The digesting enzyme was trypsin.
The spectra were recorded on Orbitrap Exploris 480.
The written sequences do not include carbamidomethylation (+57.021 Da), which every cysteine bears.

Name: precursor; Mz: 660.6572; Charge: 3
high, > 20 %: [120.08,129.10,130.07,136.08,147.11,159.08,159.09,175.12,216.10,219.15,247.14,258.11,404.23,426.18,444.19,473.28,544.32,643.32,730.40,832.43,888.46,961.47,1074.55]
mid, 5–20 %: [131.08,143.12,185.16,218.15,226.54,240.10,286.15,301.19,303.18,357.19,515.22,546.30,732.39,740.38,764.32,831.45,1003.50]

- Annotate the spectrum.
    175.12 y1
  303.18 y2
  473.28 y4
  544.32 y5
  730.40 y6
  831.45 y7
  888.46 y8
  1003.50 y9
  159.08 b2
  216.10 b3
  286.15 y2-NH3
  357.19 y6-NH3^2
  131.08 a2
  120.08 imm(F)
  159.09 imm(W)

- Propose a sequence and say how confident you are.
  TGGLGDKSFNDGTWAGIQR
Probability correct: 99%

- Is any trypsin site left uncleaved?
  1 left uncut: after K7.